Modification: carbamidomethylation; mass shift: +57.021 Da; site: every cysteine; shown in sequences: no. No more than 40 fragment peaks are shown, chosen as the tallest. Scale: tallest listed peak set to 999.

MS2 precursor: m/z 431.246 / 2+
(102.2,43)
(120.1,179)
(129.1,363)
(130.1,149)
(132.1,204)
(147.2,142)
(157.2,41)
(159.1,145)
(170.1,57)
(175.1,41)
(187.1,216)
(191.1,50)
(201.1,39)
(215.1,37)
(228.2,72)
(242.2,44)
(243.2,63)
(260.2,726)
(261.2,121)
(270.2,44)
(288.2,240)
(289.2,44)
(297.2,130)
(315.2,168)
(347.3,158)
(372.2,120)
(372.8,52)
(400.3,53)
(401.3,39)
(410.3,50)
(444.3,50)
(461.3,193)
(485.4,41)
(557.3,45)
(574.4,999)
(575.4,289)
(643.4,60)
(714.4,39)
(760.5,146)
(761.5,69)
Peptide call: TWLNSLK
Match confidence: 0.99
Alternatives: -
Molecular formula: C40H64N10O11 | Theoretical neutral mass: 860.4756 Da | Explained intensity: 65% | Cleavages seen: 5 of 6 | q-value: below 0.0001 | Protein: Phosphoribosylformylglycinamidine synthase subunit PurL (purL, A9A5G5) | Protein positions: 709-715
Fragment ions:
129.1	y1-H2O
147.2	y1
159.1	immonium W
242.2	y2-H2O
243.2	y2-NH3
260.2	y2 or a2
270.2	b2-H2O
288.2	b2
347.3	y3
401.3	b3
444.3	y4-NH3
461.3	y4
557.3	y5-NH3
574.4	y5
575.4	y5 M+1
760.5	y6
761.5	y6 M+1

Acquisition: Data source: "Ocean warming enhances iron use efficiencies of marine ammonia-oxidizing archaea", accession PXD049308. Organism(s): Nitrosopumilus maritimus SCM1. Mid-exponential cells; proteins extracted by modified bead-beating method, trypsin digested; LC-MS/MS on Dionex nanoLC coupled to Thermo Orbitrap Fusion. Cleaved with trypsin. These spectra were measured on Orbitrap Fusion. Fragment tolerance: 0.5 m/z.